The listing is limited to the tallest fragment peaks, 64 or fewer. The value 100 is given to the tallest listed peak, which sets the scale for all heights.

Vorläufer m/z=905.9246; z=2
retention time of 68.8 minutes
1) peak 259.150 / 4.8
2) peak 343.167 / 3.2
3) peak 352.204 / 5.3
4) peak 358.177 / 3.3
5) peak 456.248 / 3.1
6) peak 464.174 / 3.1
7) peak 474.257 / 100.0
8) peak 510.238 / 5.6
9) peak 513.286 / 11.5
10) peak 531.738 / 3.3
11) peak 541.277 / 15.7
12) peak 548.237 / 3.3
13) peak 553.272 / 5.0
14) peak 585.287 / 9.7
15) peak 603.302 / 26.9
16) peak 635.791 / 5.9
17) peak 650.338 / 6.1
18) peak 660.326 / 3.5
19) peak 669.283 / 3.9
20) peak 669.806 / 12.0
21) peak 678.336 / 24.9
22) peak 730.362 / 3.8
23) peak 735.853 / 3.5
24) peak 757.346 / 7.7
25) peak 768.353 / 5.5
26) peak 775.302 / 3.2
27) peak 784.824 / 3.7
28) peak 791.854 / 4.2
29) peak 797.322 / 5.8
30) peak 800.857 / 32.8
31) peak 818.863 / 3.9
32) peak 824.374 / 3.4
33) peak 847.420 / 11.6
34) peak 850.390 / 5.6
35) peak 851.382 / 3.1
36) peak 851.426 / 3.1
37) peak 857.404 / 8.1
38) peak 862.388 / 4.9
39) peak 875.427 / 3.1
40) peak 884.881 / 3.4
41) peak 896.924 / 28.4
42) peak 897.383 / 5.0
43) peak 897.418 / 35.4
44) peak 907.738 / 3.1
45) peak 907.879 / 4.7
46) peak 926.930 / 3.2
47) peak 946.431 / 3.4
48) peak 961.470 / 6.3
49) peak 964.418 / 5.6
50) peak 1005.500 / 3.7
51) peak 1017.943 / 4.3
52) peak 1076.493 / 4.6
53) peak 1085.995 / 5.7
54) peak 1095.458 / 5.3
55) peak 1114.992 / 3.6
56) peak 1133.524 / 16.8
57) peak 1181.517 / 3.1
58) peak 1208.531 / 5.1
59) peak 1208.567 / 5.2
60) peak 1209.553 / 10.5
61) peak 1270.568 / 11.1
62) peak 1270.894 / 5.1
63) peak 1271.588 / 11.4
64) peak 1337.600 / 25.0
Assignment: PISGWHGDNMIEPTEK - 0.99
Chemical formula: C79H119N21O26S
Calculated mass: 1809.8356 Da
Precursor mass error: -0.5 ppm
Matched intensity: 73%
Neutral mass: 1809.835 Da
Termini: one end was not made by the enzyme
Residues whose order the peaks leave open: G4-W5, P13-T14, E15-K16
Annotation: y_4-H2O 456.248, y_4 474.257, a_5 513.286, b_5 541.277, b_10(2+) 548.237, y_5-H2O 585.287, y_5 603.302, y_11(2+) 635.791, a_6 650.338, b_6-H2O 660.326, b_6 678.336, y_13(2+) 757.346, b_14(2+) 768.353, y_14-H2O(2+) 791.854, y_14(2+) 800.857, b_15-NH3(2+) 824.374, y_7 847.420, b_8 850.390, y_15(2+) 857.404, precursor-H2O(2+) 896.924, precursor-NH3(2+) 897.418, b_9-H2O 946.431, y_8 961.470, b_9 964.418, y_9 1076.493, b_10 1095.458, y_10 1133.524, b_11 1208.567, y_11 1270.568, b_12 1337.600

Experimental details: The sample comes from Adineta vaga. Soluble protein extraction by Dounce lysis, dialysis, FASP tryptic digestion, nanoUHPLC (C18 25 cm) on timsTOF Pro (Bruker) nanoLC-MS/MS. Proteins were cut into peptides with trypsin. MS used: timsTOF Pro.